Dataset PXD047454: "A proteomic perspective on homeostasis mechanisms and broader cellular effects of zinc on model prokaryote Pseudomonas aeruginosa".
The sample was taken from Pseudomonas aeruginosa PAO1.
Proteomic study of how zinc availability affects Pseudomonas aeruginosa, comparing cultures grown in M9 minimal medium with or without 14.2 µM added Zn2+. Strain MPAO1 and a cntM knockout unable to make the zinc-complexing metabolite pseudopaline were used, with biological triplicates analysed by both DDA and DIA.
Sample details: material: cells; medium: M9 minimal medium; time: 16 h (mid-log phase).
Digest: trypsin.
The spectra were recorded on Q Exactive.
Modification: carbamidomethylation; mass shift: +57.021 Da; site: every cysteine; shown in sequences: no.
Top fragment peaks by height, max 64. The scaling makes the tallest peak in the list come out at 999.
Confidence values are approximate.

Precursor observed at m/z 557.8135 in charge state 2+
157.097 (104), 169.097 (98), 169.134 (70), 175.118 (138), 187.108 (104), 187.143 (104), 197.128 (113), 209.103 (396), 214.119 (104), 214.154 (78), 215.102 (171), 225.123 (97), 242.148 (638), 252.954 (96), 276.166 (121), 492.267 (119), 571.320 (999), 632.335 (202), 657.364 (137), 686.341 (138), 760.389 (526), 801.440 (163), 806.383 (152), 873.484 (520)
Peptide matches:
#1 LQIQENLTR, probability 99%
Mods: none | Chemical formula: C47H83N15O16 | Calculated monoisotopic mass: 1113.6142 Da | Precursor error: -1.6 ppm | Explained intensity: 45% | Bond coverage: 5 of 8 | From protein: GTP cyclohydrolase 1 1 (folE1, Q9HYG8) | Taxon: Pseudomonas aeruginosa | Neutral mass: 1113.612 Da | Order not shown by the fragments: L1-Q2, E5-L7
Assignments: {"y1": 175.12, "y2": 276.17, "y5": 632.34, "y6": 760.39, "y7": 873.48, "b2": 242.15, "y8-H2O^2+": 492.27, "b2-NH3": 225.12, "a2": 214.15}